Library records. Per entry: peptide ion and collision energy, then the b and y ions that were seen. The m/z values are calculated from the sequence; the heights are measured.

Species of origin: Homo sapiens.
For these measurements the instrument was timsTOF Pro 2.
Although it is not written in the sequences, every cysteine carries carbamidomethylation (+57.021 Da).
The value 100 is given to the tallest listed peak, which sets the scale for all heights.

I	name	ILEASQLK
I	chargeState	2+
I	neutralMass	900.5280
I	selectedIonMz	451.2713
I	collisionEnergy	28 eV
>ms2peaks
227.1754 | 25 "b2"; 260.1969 | 30 "y2";
356.2180 | 14 "b3"; 388.2554 | 16 "y3";
475.2875 | 20 "y4"; 546.3246 | 70 "y5";
642.3457 | 13 "b6"; 675.3672 | 100 "y6";
755.4298 | 30 "b7"; 788.4512 | 70 "y7"

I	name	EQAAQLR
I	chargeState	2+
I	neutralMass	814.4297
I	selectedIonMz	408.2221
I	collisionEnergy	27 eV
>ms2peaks
258.1085 | 14 "b2"; 288.2030 | 20 "y2";
329.1456 | 11 "b3"; 416.2616 | 34 "y3";
487.2987 | 69 "y4"; 558.3358 | 100 "y5";
686.3944 | 17 "y6"

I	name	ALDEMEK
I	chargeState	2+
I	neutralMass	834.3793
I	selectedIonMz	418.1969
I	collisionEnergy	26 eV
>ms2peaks
276.1554 | 20 "y2"; 300.1554 | 11 "b3";
407.1959 | 33 "y3"; 429.1980 | 20 "b4";
536.2385 | 13 "y4"; 651.2654 | 100 "y5";
764.3495 | 37 "y6"

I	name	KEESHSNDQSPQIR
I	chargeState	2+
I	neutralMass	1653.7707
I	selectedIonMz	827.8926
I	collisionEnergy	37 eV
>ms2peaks
387.1874 | 98 "b3"; 513.3143 | 100 "y4";
600.3464 | 89 "y5"; 728.4050 | 23 "y6";
843.4319 | 45 "y7"; 927.3802 | 21 "b8";
1044.5068 | 23 "y9"

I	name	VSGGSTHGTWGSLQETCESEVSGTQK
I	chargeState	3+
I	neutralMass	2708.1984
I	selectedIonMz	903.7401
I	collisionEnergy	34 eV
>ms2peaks
433.2405 | 31 "y4"; 514.2332 | 11 "b11++";
520.2726 | 46 "y5"; 614.2913 | 12 "b13++";
619.3409 | 23 "y6"; 677.7932 | 41 "y12++";
678.3206 | 44 "b14++"; 683.3107 | 23 "b8";
741.8224 | 57 "y13++"; 742.8419 | 56 "b15++";
748.3835 | 27 "y7"; 784.3584 | 28 "b9";
835.4156 | 41 "y8"; 937.9023 | 40 "b18++";
964.4582 | 68 "y9"; 981.4183 | 100 "b19++";
1095.4739 | 44 "b21++"; 1124.4888 | 12 "y10";
1138.9899 | 44 "b22++"

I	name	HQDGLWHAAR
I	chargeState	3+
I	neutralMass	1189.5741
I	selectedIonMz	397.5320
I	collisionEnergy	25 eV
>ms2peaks
227.6297 | 7 "y4++"; 246.1561 | 29 "y2";
266.1248 | 37 "b2"; 317.1932 | 100 "y3";
320.6693 | 32 "y5++"; 369.1719 | 22 "b6++";
381.1517 | 26 "b3"; 405.7221 | 53 "y7++";
437.7014 | 21 "b7++"; 438.1732 | 53 "b4";
454.2521 | 88 "y4"; 463.2356 | 30 "y8++";
527.2649 | 24 "y9++"; 551.2573 | 65 "b5";
640.3314 | 41 "y5"; 737.3365 | 6 "b6";
753.4155 | 7 "y6"; 810.4370 | 15 "y7";
925.4639 | 33 "y8"

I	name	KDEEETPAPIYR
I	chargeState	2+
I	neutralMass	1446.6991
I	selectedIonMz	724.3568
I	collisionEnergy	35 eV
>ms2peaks
244.1292 | 95 "b2"; 502.2144 | 49 "b4";
548.3191 | 100 "y4"; 619.3562 | 25 "y5";
631.2570 | 52 "b5"; 716.4090 | 81 "y6";
732.3046 | 29 "b6"; 817.4567 | 13 "y7";
829.3574 | 32 "b7"; 900.3945 | 12 "b8";
946.4993 | 42 "y8"; 1075.5419 | 73 "y9";
1204.5845 | 12 "y10"

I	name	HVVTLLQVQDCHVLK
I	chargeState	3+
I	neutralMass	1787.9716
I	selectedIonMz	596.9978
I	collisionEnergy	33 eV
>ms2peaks
237.1346 | 100 "b2"; 260.1969 | 36 "y2";
332.2130 | 69 "b6++"; 336.2030 | 59 "b3";
396.2423 | 90 "b7++"; 437.2507 | 34 "b4";
496.3242 | 10 "y4"; 499.7580 | 42 "y8++";
550.3348 | 62 "b5"; 563.7873 | 62 "y9++";
656.3549 | 75 "y5"; 663.4188 | 45 "b6";
771.3818 | 40 "y6"; 791.4774 | 20 "b7";
890.5458 | 11 "b8"; 899.4404 | 17 "y7";
998.5088 | 10 "y8"; 1126.5674 | 10 "y9";
1239.6514 | 9 "y10"